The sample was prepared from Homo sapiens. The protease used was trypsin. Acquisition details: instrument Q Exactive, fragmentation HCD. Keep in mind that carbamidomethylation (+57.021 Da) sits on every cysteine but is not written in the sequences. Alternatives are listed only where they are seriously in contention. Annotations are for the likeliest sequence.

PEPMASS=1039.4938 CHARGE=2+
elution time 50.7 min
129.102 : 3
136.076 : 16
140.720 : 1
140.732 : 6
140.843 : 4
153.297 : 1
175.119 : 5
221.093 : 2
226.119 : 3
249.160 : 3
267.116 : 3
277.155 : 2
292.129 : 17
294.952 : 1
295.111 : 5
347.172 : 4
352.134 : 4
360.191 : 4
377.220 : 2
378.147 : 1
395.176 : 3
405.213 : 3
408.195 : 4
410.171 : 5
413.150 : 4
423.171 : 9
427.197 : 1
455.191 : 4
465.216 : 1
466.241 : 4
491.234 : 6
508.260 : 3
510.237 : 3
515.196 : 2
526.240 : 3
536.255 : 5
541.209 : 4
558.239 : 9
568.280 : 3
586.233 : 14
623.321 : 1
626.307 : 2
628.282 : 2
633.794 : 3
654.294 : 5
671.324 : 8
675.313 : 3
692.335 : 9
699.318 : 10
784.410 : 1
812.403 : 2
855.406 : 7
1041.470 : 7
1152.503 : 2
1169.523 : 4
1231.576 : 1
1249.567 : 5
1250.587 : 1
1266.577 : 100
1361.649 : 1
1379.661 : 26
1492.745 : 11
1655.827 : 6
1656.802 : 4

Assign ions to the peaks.
175.119 y1; 466.241 y3; 692.335 y5; 855.406 y6; 1041.470 y8; 1169.523 y9; 1266.577 y10; 633.794 y10 2+; 1379.661 y11; 1492.745 y12; 292.129 b3; 423.171 b4; 586.233 b5; 699.318 b6; 812.403 b7; 675.313 y5-NH3; 1152.503 y9-NH3; 1361.649 y11-H2O; 395.176 a4; 558.239 a5; 671.324 a6; 784.410 a7; 221.093 internal-GY; 226.119 internal-PQ; 249.160 internal-YI-CO; 267.116 internal-YM-CO; 277.155 internal-YI; 295.111 internal-YM; 352.134 internal-GYM; 408.195 internal-MYI; 515.196 internal-GYMY; 136.076 imm(Y)

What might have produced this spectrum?
- AGYMYILPQGEYPEYQR | 99%

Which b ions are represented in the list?
b3, b4, b5, b6 and b7.

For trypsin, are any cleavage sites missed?
No missed cleavages.

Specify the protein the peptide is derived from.
Gamma-crystallin S (CRYGS, P22914), residues 56 to 72.